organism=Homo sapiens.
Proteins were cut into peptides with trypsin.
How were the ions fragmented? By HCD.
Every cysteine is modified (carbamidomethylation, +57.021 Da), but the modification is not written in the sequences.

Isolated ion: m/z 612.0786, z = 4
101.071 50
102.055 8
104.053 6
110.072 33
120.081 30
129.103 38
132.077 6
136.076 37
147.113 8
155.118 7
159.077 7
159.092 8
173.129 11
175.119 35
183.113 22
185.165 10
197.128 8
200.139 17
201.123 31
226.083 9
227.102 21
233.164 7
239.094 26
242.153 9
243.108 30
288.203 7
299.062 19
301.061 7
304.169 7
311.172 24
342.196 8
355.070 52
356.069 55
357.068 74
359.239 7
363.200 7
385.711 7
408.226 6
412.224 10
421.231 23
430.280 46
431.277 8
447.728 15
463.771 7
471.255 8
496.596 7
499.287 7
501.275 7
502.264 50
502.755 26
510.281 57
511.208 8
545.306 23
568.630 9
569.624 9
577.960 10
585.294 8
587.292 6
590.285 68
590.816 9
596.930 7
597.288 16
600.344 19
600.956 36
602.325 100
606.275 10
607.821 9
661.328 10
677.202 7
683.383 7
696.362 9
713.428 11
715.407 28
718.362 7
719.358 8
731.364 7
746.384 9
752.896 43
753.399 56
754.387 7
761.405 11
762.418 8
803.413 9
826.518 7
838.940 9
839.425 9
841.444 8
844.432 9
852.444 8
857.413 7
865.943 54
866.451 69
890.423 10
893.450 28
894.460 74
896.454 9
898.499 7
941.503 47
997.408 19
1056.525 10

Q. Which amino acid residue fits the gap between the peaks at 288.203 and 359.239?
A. Between the peaks lies a gap of 71.036, matching alanine (A), for which the residue mass is 71.037.

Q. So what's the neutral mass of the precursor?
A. 2444.285 Da. Working: subtract the proton mass 1.00728 from the m/z, then multiply by 4.

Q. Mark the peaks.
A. 101.071 -> immonium Q; 102.055 -> immonium E; 110.072 -> immonium H; 175.119 -> y_1; 242.153 -> b_4^2+; 288.203 -> y_2; 342.196 -> b_6^2+; 359.239 -> y_3; 385.711 -> b_7^2+; 412.224 -> b_8-H2O^2+; 421.231 -> b_8^2+; 430.280 -> y_4; 471.255 -> y_9^2+; 502.264 -> b_14^3+; 545.306 -> y_5; 585.294 -> y_6-NH3; 602.325 -> y_6; 607.821 -> precursor-NH3^4+; 661.328 -> y_12^2+; 683.383 -> b_6; 715.407 -> y_7; 746.384 -> y_14^2+; 752.896 -> b_14^2+; 753.399 -> b_14^2+ 13C; 841.444 -> b_8; 865.943 -> b_16^2+; 866.451 -> b_16^2+ 13C; 941.503 -> y_9; 1056.525 -> y_10

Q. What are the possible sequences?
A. RKTPEASAIGLHQDPELGDAALR (0.98)

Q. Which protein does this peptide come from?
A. Phosphatidylinositol-3,5-bisphosphate 3-phosphatase MTMR3 (MTMR3, Q13615), residues 729 to 751.

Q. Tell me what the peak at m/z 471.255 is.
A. For m/z 471.255, the assignment is y_9^2+: the last 9 residues (PELGDAALR), charge 2+.